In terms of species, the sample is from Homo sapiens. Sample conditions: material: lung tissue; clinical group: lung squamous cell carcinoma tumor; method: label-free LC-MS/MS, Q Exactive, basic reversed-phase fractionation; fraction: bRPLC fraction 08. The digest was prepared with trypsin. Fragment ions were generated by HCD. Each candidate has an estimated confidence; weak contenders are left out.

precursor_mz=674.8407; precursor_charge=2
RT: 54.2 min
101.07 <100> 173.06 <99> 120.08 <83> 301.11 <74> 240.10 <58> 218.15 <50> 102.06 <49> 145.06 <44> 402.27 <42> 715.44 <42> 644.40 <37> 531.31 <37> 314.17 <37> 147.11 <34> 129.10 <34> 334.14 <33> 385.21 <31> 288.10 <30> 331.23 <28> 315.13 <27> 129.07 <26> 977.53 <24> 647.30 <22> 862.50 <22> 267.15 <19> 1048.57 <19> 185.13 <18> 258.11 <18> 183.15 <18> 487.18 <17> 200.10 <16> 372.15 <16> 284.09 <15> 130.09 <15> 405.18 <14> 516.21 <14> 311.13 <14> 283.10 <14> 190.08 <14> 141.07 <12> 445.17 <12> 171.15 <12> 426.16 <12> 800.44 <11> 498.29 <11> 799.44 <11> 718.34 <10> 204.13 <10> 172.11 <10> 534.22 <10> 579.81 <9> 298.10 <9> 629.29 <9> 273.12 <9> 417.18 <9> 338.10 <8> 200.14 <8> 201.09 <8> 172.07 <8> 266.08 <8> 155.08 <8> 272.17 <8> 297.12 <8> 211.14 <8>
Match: (carb)-EQADFAIEALAK, about even, 50%; alternatively (carb)-EQADFALEALAK, about even, 50%
The I/L forms fit the peaks equally well.
Measured neutral mass: 1347.667 Da
Ion assignments for the first candidate:
101.07  immonium Q
173.06  b1
120.08  immonium F
301.11  b2
218.15  y2
102.06  immonium E
145.06  a1
402.27  y4
715.44  y7
644.40  y6
531.31  y5
314.17  internal AIE
147.11  y1
129.10  y1-H2O
334.14  internal ADF
385.21  internal AIEA
331.23  y3
315.13  internal QAD
977.53  y9
862.50  y8
1048.57  y10
185.13  internal AI
487.18  b4
200.10  internal QA
372.15  b3
284.09  b2-NH3
130.09  y1-NH3
405.18  internal ADFA
283.10  b2-H2O
172.11  internal QA-CO
579.81  y11-H2O++
273.12  a2
200.14  y2-H2O
201.09  internal EA